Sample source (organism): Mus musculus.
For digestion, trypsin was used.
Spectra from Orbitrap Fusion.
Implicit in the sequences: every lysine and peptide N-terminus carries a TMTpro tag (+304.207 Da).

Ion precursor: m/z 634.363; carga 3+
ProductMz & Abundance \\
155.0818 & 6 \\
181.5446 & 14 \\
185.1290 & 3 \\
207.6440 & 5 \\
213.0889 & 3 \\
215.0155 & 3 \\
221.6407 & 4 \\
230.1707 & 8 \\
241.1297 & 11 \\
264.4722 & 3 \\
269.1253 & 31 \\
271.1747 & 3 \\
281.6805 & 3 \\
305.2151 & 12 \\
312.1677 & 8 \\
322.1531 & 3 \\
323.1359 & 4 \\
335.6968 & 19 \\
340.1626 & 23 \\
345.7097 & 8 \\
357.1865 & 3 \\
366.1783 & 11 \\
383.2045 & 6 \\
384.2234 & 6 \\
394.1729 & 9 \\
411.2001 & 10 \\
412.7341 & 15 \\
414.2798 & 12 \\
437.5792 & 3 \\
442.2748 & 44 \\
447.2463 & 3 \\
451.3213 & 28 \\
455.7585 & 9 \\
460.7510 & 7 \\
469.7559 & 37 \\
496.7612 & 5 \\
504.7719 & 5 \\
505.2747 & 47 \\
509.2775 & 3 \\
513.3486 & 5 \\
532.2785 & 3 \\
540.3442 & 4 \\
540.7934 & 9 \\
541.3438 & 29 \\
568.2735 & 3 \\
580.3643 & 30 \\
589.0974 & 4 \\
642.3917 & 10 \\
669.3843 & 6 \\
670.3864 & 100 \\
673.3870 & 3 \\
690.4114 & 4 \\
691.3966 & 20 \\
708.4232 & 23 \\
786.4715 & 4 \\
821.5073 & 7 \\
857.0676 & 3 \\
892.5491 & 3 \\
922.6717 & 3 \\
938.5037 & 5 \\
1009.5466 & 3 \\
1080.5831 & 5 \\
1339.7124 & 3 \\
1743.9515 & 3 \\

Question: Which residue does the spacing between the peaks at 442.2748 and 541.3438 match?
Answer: Peak-to-peak difference 99.0690; matches valine (V), residue mass 99.0684.

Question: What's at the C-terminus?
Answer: K, lysine.

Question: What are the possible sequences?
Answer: HVEPGNAAIQEK
Match confidence: 99%
Runners-up: none

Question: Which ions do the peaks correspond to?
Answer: 155.0818 (int PG); 185.1290 (int AI); 221.6407 (b1++); 269.1253 (int PGN); 271.1747 (b2++); 281.6805 (y2-H2O++); 305.2151 (intact tag); 335.6968 (b3++); 340.1626 (int PGNA); 345.7097 (y3-H2O++); 384.2234 (b4++); 411.2001 (int PGNAA); 412.7341 (b5++); 414.2798 (a1+); 442.2748 (b1+); 451.3213 (y1+); 460.7510 (b6-H2O++); 469.7559 (b6++); 496.7612 (b7-NH3++); 505.2747 (b7++); 513.3486 (a2+); 532.2785 (b8-NH3++); 540.7934 (b8++); 541.3438 (b2+); 580.3643 (y2+); 642.3917 (a3+); 670.3864 (b3+); 690.4114 (y3-H2O+); 691.3966 (y3-NH3+); 708.4232 (y3+); 821.5073 (y4+); 892.5491 (y5+); 938.5037 (b6+); 1009.5466 (b7+); 1080.5831 (b8+)

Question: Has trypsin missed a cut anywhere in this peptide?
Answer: None.

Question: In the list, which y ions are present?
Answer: y1, y2, y3, y4 and y5.

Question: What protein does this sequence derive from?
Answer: Hydroxyacylglutathione hydrolase, mitochondrial (Hagh, Q99KB8), residues 234 to 245.